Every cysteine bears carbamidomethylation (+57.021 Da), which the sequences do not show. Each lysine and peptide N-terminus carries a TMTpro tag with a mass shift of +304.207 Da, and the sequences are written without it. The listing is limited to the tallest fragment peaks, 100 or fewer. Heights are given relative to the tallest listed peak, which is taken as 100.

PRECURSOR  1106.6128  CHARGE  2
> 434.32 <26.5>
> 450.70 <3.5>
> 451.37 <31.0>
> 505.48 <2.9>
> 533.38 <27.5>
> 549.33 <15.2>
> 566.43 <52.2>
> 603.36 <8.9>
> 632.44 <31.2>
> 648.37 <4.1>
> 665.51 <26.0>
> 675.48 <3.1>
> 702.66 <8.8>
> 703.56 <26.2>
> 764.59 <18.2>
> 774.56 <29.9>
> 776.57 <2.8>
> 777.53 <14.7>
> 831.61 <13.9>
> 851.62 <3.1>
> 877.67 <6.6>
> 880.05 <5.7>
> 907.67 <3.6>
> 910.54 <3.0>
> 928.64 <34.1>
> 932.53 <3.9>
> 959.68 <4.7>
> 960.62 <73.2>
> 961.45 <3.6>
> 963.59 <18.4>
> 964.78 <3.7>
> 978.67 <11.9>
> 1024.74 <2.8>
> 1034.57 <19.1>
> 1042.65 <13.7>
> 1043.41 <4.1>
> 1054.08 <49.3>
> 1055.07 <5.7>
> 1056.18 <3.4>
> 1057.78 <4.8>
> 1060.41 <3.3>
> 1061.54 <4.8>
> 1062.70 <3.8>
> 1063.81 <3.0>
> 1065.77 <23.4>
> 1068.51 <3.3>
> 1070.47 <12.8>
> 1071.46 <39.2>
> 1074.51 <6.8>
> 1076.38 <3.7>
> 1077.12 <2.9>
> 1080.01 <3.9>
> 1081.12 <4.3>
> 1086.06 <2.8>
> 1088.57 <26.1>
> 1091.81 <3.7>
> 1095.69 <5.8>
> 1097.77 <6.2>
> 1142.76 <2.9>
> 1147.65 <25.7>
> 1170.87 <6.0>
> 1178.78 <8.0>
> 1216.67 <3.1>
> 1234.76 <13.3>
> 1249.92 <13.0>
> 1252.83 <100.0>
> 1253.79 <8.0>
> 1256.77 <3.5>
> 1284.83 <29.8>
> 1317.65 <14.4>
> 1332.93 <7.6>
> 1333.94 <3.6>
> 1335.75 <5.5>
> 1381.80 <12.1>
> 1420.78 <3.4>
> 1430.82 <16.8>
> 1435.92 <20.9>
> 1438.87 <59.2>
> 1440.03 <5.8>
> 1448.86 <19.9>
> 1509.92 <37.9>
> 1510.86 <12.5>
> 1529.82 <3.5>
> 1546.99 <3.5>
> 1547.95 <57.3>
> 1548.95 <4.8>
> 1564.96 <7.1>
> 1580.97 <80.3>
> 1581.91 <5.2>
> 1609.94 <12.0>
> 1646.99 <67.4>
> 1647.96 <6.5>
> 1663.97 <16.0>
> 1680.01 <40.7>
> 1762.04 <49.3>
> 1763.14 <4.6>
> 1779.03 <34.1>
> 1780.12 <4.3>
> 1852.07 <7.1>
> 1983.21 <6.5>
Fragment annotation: 1252.83 [y11], 1580.97 [y15], 960.62 [b7], 1438.87 [y13], 1762.04 [y17-NH3], 1680.01 [y16], 1509.92 [y14], 928.64 [y8], 1779.03 [y17], 632.44 [b3], 774.56 [b5], 1284.83 [b10], 533.38 [b2], 434.32 [b1], 703.56 [b4], 831.61 [y7 or b6], 1042.65 [y9], 1234.76 [y11-H2O], 1381.80 [y12], 1609.94 [b13], 603.36 [y5], 702.66 [y6], 1253.79 [y11 iso1], 1852.07 [b15], 1097.77 [p-H2O++], 1170.87 [b9], 1440.03 [y13 iso1], 1581.91 [y15 iso1], 1057.78 [b8], 1763.14 [y17-NH3 iso1], 1780.12 [y17 iso1], 961.45 [b7 iso1], 1420.78 [y13-H2O], 675.48 [a4], 910.54 [y8-H2O], 1142.76 [a9], 505.48 [a2], 1024.74 [y9-H2O]
Putative peptide: EVVAAGEPLNPEVIESVR [0.99]
Chemical formula: C91[13C]7H163N23[15N]2O32
Theoretical neutral mass: 2211.2072 Da
Share of listed intensity explained: 51%
Backbone bonds with an ion: 13 of 17
Protein: AMP-dependent synthetase (DEJ46_08150, A0A5P2AQE1)
Protein positions: 318-335
Precursor neutral mass: 2211.211 Da
Residues the ladder does not order: P11-E12, I14-E15, S16-R18

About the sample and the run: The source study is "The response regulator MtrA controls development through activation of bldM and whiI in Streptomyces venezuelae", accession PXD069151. Sample from Streptomyces venezuelae. The study asks how the response regulator MtrA controls development in Streptomyces venezuelae, whose deletion mutant is bald on R2YE but sporulates on MYM agar. Wild-type and mtrA deletion strains were grown on MYM or R2YE (without glucose) agar and compared by TMT-multiplexed proteomics. Experimental condition: strain: NRRL B-65442; material: mycelium from agar colonies; time: 5 days; mixed channels: wild type and mtrA deletion, each on MYM agar and R2YE agar; genome: NZ_CP018074.1. The protein sample was treated with trypsin for digestion. Fragmentation was carried out by CID, with Orbitrap Eclipse as the instrument. Fragments were measured at unit resolution, so match them within 0.5 m/z.